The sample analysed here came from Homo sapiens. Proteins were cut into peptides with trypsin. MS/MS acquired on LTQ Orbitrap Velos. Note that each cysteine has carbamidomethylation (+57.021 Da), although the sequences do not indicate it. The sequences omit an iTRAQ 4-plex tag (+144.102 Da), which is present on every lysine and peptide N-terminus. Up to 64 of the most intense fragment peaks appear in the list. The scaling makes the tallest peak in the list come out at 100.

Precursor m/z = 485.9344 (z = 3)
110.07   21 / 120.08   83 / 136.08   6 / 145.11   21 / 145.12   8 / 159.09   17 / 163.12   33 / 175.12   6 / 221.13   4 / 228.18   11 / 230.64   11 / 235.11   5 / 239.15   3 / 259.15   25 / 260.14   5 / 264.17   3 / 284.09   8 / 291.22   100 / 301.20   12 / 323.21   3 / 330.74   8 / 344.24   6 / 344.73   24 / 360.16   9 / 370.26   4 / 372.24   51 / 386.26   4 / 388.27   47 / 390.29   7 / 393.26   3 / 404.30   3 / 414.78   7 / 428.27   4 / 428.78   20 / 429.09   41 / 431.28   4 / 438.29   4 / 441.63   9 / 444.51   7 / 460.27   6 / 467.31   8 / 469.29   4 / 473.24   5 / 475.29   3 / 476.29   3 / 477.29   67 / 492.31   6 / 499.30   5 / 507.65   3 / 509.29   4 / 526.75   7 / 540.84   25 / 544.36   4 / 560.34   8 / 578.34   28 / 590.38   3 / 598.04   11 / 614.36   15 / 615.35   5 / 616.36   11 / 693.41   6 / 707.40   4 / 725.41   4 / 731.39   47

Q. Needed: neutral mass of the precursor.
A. The expression (m/z − 1.00728) × 3 evaluates to 1454.781 Da.

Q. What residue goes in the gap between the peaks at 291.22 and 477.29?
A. Here the gap is 186.07, a match for tryptophan (W) with its residue mass of 186.08.

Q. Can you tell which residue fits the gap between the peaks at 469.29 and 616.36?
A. The observed gap, 147.07, agrees with the residue mass of phenylalanine (F), 147.07.

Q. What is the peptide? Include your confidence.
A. NLPFDFTWK
Certainty: 99%
Alternative assignments: -

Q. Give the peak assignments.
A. 120.08 = F immonium, 159.09 = W immonium, 230.64 = y2-NH3^2, 239.15 = y2^2, 259.15 = b1, 291.22 = y1, 344.24 = a2, 360.16 = PFD internal, 372.24 = b2, 460.27 = y2-NH3, 469.29 = b3, 473.24 = LPFD internal, 477.29 = y2, 578.34 = y3, 616.36 = b4, 707.40 = y4-H2O, 725.41 = y4, 731.39 = b5